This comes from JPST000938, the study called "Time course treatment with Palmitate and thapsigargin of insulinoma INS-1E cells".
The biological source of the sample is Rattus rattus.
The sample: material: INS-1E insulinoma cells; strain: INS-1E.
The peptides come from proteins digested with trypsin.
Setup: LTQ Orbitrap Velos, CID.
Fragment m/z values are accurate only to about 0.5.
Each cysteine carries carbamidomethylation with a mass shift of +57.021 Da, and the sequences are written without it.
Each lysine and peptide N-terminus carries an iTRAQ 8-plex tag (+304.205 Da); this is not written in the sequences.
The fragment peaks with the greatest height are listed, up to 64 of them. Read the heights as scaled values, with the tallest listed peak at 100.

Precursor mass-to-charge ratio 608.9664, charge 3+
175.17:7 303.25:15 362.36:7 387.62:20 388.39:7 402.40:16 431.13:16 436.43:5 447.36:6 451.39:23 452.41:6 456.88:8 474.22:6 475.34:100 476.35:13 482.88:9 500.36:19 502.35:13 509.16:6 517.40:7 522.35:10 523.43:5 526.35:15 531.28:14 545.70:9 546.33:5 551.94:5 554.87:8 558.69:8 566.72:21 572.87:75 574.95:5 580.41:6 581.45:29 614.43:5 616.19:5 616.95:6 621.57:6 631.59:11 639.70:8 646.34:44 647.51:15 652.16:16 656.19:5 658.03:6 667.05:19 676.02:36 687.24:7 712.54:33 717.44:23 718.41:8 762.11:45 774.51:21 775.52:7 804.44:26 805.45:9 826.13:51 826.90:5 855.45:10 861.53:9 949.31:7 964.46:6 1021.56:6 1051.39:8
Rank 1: GLPW[Oxidation]SCSADEVQR
Estimated confidence: 45%
Next best: GLP[Oxidation]WSCSADEVQR, probability 30%
Positional isomers that this scan does not fully resolve.
Neutral mass: 1823.877 Da
Identified fragments (first sequence):
175.17  y1
303.25  y2
362.36  b1
402.40  y3
447.36  a2
475.34  b2
476.35  b2 iso1
482.88  y8++
502.35  b6-H2O++
517.40  y9-H2O++
526.35  y9++
531.28  y4
554.87  b7++
581.45  b8-H2O++
646.34  y5
647.51  y5 iso1
667.05  y11-H2O++
676.02  y11++
712.54  b10++
717.44  y6
718.41  y6 iso1
762.11  b11++
774.51  b4
775.52  b4 iso1
804.44  y7
805.45  y7 iso1
826.13  b12++
861.53  b5
964.46  y8
1021.56  b6
1051.39  y9